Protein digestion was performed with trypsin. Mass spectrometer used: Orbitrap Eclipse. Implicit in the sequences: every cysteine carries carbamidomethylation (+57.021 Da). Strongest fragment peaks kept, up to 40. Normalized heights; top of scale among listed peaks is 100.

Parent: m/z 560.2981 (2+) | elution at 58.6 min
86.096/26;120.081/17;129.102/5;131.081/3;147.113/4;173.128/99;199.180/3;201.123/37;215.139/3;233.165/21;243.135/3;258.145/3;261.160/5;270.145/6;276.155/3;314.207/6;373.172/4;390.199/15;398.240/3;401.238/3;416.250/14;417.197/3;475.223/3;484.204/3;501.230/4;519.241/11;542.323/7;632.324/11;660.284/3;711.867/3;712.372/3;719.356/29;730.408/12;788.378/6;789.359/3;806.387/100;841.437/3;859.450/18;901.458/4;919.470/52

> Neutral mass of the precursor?
Neutral mass = 2 × (m/z − 1.00728) = 1118.582 Da.

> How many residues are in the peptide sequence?
Residue count: 10.

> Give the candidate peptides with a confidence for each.
SLISSLENEK 0.99

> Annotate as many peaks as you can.
- y1, 147.113
- y2, 276.155
- y3, 390.199
- y4, 519.241
- y5, 632.324
- y6, 719.356
- y7, 806.387
- y8, 919.470
- b2, 201.123
- b3, 314.207
- b4, 401.238
- y1-H2O, 129.102
- y2-H2O, 258.145
- y3-NH3, 373.172
- y4-H2O, 501.230
- y7-H2O, 788.378
- y7-NH3, 789.359
- y8-H2O, 901.458
- a2, 173.128
- int LE-CO, 215.139
- int LE, 243.135
- int SSLE, 417.197
- imm. L/I, 86.096

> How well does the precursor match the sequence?
Error -0.2 ppm vs. calculated m/z 560.2982.

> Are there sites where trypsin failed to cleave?
None.

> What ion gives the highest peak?
The identity of the m/z 806.387 peak is y7: the last 7 residues (SSLENEK), charge 1+.